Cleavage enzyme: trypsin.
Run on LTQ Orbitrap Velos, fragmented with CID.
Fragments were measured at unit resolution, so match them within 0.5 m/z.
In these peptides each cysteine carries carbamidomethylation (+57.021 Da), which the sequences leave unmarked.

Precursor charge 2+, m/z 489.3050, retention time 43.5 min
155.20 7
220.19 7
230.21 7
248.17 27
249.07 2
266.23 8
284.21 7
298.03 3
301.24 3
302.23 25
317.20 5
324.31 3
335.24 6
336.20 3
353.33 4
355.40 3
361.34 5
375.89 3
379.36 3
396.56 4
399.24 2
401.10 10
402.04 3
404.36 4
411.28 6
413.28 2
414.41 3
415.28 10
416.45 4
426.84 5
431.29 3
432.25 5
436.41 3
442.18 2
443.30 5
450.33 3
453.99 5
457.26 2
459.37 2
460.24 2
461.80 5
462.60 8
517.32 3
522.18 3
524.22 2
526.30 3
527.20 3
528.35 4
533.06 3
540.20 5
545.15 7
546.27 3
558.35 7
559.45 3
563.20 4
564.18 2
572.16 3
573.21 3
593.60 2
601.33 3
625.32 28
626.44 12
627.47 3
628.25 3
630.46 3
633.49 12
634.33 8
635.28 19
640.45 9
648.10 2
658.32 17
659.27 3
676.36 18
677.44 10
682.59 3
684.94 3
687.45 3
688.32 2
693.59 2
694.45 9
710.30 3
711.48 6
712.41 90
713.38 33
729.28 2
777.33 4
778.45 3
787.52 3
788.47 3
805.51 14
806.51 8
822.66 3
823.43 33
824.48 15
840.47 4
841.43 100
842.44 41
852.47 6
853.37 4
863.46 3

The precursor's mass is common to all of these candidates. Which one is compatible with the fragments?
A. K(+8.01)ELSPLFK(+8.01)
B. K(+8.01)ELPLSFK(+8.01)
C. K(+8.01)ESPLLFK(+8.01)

C
b and y ions matched: 10 for A, 8 for B and 13 for C.

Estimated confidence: 99%
Ions assigned: b2-H2O 248.17; y2 302.23; y3 415.28; b4-H2O 432.25; y4 528.35; b5 563.20; y5 625.32; y5 M+1 626.44; b6-H2O 658.32; b6 676.36; b6 M+1 677.44; y6-H2O 694.45; y6 712.41; y6 M+1 713.38; b7-H2O 805.51; b7-H2O M+1 806.51; b7 823.43; b7 M+1 824.48; y7 841.43; y7 M+1 842.44